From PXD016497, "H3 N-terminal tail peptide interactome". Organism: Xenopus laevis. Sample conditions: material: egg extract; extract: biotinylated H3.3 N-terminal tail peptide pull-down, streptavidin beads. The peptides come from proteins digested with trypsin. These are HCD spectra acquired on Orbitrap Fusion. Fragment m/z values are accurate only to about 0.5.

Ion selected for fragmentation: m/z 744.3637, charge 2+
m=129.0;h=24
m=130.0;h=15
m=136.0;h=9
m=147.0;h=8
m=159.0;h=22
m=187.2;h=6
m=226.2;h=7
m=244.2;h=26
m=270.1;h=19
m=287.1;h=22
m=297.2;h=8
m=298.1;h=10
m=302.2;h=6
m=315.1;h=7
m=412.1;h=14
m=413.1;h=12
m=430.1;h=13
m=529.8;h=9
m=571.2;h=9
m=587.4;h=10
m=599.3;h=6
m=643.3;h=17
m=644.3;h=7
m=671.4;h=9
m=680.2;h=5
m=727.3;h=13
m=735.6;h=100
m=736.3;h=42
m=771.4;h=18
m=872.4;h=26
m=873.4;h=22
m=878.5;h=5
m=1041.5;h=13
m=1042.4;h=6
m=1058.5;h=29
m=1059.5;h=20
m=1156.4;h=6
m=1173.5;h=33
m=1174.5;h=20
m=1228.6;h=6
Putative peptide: QWDWTQGRWPK
Estimated probability: 0.99
Precursor mass error: +1.5 ppm | Share of listed intensity explained: 81% | Order not shown by the fragments: G7-W9
Peak annotations: prec-H2O^2+ 735.6, prec-NH3^2+ 736.3, y(9) 1173.5, y(8) 1058.5, y(2) 244.2, y(7) 872.4, y(1)-H2O 129.0, imm W 159.0, a(2) 287.1, y(9) isotope 1174.5, y(8) isotope 1059.5, y(6) 771.4, y(5) 643.3, b(3)-H2O or y(3)-H2O 412.1, b(3) or y(3) 430.1, y(8)-NH3 or b(8)-NH3 1041.5, b(2)-NH3 298.1, y(9)^2+ 587.4, y(8)^2+ or b(8)^2+ 529.8, b(10)^2+ or y(10)-H2O^2+ 671.4, y(1) 147.0, b(2)-H2O 297.2, y(2)-H2O 226.2, y(5) isotope 644.3, b(2) 315.1, b(4)-NH3 599.3, y(9)-NH3 1156.4, y(10)^2+ 680.2